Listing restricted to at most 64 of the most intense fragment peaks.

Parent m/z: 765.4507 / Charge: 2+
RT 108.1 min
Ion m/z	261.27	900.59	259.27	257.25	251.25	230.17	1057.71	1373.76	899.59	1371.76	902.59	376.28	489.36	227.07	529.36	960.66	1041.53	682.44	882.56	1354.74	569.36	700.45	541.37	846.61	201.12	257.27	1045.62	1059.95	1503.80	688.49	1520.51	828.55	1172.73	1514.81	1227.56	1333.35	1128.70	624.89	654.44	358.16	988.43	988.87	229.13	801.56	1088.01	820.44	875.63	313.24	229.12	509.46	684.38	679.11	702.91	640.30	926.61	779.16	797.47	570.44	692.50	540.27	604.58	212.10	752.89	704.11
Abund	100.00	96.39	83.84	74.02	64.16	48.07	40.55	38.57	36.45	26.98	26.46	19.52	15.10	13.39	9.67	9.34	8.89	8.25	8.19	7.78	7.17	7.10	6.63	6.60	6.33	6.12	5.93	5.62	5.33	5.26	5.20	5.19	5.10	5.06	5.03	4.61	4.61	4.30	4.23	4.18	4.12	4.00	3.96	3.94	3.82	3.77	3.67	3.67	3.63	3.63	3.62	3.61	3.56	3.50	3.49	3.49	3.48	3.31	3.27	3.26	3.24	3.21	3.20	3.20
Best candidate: (ac)-SDIDPNK(tmt)LK(tmt) (confidence 90%)
Modifications: acetylation on the N-terminus, a TMT 6/10/11-plex tag on K7 and a TMT 6/10/11-plex tag on K9 | Molecular formula: C62[13C]8H118N14[15N]2O21 | Calculated mass: 1528.8867 Da | Precursor error: +0.1 ppm | Cleavages seen: 6 of 8 | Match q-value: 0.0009 | Protein's organism: Mytilus galloprovincialis | Order taken from the database: S1-I3
Fragment assignments:
  227.07 b2-H2O
  230.17 intact tag
  358.16 b3
  376.28 y1
  489.36 y2
  529.36 y5²⁺
  846.61 y3
  960.66 y4
  1041.53 b7
  1057.71 y5
  1172.73 y6

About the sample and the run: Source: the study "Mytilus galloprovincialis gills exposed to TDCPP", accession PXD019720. Sample organism: Mytilus galloprovincialis. Sample details: run type: fraction series; material: gills; mixed conditions: control, solvent control (acetone) and TDCPP 10 µg/L at 7 and 28 days; extract: high pH reversed-phase peptide fraction; fraction: fraction 3. The proteins had been digested by trypsin. These spectra were measured on LTQ Orbitrap Elite.